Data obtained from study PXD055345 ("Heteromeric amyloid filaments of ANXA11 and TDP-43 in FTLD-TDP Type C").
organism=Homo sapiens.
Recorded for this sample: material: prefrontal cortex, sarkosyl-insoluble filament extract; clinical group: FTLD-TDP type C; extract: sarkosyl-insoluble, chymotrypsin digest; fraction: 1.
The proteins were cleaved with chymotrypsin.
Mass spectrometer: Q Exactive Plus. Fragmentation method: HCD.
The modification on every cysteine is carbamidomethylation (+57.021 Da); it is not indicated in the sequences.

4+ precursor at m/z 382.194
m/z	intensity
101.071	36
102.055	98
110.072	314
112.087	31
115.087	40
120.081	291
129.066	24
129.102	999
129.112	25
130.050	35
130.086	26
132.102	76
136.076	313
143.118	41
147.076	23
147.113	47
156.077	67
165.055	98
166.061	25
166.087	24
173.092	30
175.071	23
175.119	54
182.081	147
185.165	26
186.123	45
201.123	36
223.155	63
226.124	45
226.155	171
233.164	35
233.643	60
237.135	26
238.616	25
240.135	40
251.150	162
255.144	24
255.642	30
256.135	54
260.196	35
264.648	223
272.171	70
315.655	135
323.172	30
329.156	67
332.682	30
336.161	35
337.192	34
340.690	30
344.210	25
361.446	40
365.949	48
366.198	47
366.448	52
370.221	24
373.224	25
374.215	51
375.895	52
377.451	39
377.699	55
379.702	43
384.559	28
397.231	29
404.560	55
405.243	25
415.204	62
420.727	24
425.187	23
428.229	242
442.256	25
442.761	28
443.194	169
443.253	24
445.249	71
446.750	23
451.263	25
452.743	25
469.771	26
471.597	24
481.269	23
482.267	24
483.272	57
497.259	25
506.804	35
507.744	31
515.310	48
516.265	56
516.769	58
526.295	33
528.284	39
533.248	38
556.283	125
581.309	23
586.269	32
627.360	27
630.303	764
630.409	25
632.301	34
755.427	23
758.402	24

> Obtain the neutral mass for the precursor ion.
It comes to 1524.747 Da, via (m/z − 1.00728) × 4.

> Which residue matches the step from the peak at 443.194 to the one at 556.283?
The separation is 113.089, consistent with leucine or isoleucine (L/I) at residue mass 113.084.

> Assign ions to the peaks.
112.09,R-NH3 immonium
129.11,R immonium
156.08,b(3)-H2O++
175.12,y(1)
255.14,y(2)-NH3
272.17,y(2)
315.66,y(5)++
329.16,b(3)
336.16,b(6)++
373.22,y(3)
379.70,y(6)++
415.20,a(4)
425.19,b(4)-H2O
428.23,y(7)++
443.19,b(4)
497.26,b(9)++
533.25,y(4)
556.28,b(5)
630.30,y(5)
758.40,y(6)

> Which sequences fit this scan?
{"DGRNIDPKPCTPR": 0.99}

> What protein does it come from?
DAZ-associated protein 1 (DAZAP1, Q96EP5), residues 76 to 88.

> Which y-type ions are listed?
y1, y2, y3, y4, y5, y6 and y7.

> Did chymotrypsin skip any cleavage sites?
It has none.